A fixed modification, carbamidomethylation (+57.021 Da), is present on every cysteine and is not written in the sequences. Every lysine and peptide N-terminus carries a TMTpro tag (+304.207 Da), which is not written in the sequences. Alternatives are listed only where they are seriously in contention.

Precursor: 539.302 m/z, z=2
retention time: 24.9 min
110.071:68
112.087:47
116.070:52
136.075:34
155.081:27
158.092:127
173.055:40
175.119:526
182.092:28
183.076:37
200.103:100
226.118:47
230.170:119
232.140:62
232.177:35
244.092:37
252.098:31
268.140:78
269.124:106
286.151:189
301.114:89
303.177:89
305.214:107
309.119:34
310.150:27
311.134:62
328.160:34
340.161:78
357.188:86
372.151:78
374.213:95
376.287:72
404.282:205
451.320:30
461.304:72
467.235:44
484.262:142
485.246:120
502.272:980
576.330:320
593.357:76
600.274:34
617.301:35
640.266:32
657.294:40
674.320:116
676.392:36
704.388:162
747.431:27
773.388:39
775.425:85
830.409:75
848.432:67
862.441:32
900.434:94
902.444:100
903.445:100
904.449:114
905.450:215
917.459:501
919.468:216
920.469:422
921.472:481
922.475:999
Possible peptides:
#1 VGDQAQR (prob. 0.99)
PTMs: only the fixed ones
Elemental formula: C38[13C]7H77N13[15N]2O15
Matched intensity: 45%
Cleavages seen: 6 of 6
Fragment annotation: y4 (502.27), y1 (175.12), b3 (576.33), b1 (404.28), y2-NH3 (286.15), b4 (704.39), y4-H2O (484.26), y1-NH3 (158.09), y4-NH3 (485.25), y6 (674.32), intact tag (305.21), y3 (374.21), int GDQ (301.11), y2 (303.18), y3-NH3 (357.19), b5 (775.43), int GDQA (372.15), a1 (376.29), b2 (461.30), imm. R-NH3 (112.09), y6-NH3 (657.29), a4 (676.39), y5 (617.30), y5-NH3 (600.27), int QAQ (328.16), a5 (747.43)

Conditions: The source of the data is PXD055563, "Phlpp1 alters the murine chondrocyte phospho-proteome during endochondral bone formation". Taxonomy: Mus musculus. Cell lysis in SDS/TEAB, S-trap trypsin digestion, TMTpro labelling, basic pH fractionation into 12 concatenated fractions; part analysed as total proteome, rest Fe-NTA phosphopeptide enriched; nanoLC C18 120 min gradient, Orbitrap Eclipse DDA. Protein digestion was performed with trypsin.